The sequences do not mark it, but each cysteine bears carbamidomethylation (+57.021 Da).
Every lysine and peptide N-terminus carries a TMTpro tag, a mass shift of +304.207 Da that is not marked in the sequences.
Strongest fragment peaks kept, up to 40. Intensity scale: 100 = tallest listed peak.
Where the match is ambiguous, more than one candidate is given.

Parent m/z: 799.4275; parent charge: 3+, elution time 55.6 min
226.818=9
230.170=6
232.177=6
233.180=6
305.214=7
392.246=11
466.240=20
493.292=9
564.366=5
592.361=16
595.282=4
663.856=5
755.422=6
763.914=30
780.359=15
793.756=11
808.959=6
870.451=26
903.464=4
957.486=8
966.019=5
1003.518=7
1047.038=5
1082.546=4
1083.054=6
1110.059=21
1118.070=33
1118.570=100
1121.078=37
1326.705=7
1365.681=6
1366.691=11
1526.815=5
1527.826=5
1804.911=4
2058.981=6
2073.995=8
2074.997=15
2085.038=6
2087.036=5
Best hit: STVYDSINKGQEGSFR
ID confidence: 99%
Mods: only the fixed ones | Molecular formula: C92[13C]14H168N24[15N]4O34 | Mass error: -0.9 ppm | Matched intensity: 41% | Bond coverage: 10 of 15 | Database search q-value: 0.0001 | Source protein: Serine protein kinase (prkA, Q6MR70) | Location: 187-202 | Measured neutral mass: 2395.261 Da
Ion assignments: tag ion at 305.21, b1 at 392.25, y4 at 466.24, b2 at 493.29, a3 at 564.37, b3 at 592.36, y5 at 595.28, y9 2+ at 663.86, b4 at 755.42, y11 2+ at 763.91, y7 at 780.36, parent-NH3 3+ at 793.76, b9 2+ at 808.96, b5 at 870.45, b6 at 957.49, b12 2+ at 966.02, y9 at 1326.71, y11 at 1526.82, y11 iso1 at 1527.83, y13 at 1804.91

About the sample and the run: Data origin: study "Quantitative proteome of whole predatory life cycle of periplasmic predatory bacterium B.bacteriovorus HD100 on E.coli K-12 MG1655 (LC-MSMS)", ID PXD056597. The biological material was derived from Bdellovibrio bacteriovorus HD100. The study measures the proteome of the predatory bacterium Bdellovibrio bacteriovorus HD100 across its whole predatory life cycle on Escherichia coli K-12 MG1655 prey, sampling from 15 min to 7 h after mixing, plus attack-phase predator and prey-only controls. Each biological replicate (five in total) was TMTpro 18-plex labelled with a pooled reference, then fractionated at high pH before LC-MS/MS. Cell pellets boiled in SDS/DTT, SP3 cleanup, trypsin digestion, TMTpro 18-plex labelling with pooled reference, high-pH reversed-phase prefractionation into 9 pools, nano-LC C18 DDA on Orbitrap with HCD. The sample: strain: HD100 and K-12 MG1655; material: cell pellet; genotype: wild type; medium: Ca/HEPES buffer. The digesting enzyme was trypsin. Acquisition was done on Orbitrap Fusion Lumos.